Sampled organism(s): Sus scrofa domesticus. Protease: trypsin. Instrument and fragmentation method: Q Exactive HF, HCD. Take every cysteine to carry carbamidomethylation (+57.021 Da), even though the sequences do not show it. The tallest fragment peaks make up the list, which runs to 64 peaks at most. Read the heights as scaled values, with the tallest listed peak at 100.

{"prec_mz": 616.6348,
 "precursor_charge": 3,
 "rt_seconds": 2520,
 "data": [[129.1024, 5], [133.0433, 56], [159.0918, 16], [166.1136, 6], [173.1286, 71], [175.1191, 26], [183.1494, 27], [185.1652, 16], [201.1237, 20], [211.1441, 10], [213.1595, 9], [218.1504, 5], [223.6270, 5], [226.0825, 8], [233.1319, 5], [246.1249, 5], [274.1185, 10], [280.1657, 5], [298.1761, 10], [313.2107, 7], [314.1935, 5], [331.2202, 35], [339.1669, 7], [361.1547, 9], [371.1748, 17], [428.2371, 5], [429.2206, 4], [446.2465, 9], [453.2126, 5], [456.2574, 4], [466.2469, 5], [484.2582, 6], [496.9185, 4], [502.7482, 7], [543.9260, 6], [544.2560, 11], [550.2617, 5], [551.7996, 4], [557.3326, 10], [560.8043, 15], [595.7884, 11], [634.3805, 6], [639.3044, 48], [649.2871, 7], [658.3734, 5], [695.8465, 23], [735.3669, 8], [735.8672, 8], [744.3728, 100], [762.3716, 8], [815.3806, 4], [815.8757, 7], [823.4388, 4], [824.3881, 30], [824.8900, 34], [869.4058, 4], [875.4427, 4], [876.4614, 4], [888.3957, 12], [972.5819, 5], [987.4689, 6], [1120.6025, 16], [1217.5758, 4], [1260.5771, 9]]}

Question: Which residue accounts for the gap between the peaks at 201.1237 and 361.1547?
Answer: The difference is 160.0310, which corresponds to cysteine (C) with carbamidomethylation, residue mass 160.0306.

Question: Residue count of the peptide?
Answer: It contains 15 residues.

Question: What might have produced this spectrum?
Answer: SLCPISWVSAWDDRR (confidence 0.99)

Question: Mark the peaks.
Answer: C(cam) immonium 133.04; W immonium 159.09; y2²⁺ 166.11; a2 173.13; y1 175.12; int PI-CO 183.15; b2 201.12; int PI 211.14; y3²⁺ 223.63; int SW-CO 246.12; int SW 274.12; int PIS-H2O 280.17; int PIS 298.18; y2-H2O 313.21; y2-NH3 314.19; y2 331.22; b3 361.15; int LCP 371.17; y3-H2O 428.24; y3-NH3 429.22; y3 446.25; y7²⁺ 453.21; int LCPI 484.26; y8²⁺ 502.75; y9²⁺ 595.79; y10²⁺ 639.30; y11²⁺ 695.85; y12-H2O²⁺ 735.37; y12-H2O²⁺ isotope 735.87; y12²⁺ 744.37; y13-H2O²⁺ 815.38; y13-NH3²⁺ 815.88; y13²⁺ 824.39; y13²⁺ isotope 824.89; y7-NH3 888.40; y8-NH3 987.47; y10-NH3 1260.58

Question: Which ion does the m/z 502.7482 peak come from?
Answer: What appears at m/z 502.7482 is y8²⁺, namely the last 8 residues (VSAWDDRR), charge 2+.